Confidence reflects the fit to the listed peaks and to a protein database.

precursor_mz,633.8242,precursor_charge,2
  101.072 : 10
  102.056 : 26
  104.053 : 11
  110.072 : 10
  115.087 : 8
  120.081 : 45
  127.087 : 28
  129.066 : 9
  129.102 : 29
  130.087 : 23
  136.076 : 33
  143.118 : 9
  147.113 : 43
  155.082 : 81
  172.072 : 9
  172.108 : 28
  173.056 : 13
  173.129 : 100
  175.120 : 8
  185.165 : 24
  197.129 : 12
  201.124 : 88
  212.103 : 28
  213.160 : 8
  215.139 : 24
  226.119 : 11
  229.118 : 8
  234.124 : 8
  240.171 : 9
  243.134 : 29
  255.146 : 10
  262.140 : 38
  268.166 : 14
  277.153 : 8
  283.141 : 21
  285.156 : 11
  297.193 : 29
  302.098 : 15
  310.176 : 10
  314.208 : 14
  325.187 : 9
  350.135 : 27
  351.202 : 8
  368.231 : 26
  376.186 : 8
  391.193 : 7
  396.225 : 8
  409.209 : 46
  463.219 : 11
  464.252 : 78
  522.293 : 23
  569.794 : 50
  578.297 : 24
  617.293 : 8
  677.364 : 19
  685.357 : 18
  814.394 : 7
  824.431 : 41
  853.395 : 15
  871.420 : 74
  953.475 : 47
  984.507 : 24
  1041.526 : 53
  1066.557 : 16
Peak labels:
147.113 → y1
262.140 → y2
409.209 → y3
522.293 → y4
685.357 → y5
814.394 → y6
871.420 → y7
984.507 → y8
1041.526 → y9
569.794 → y10(2+)
129.066 → b2
226.119 → b3
283.141 → b4
396.225 → b5
129.102 → y1-H2O
130.087 → y1-NH3
101.072 → a2
255.146 → a4
368.231 → a5
212.103 → GPG internal
268.166 → PGL internal
325.187 → GPGL internal
350.135 → GEY internal
376.186 → LFD internal
463.219 → LGEY internal
617.293 → PGLGEY internal
102.056 → Imm-E
120.081 → Imm-F
136.076 → Imm-Y
Top hit: AGPGLGEYLFDK
Estimated confidence: 0.99
Mods: none
Precursor mass error: +3.7 ppm
Share of listed intensity explained: 46%
Observed mass: 1265.634 Da
Probably co-isolated: SLIEFVNPGYK, charge 2, m/z 633.84; its peaks: b2 201.124, y2 310.176, b3 314.208, y4 464.252, y5 578.297, y6 677.364, y7 824.431, y8 953.475, y9 1066.557

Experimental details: Protease: trypsin. Fragmented using HCD.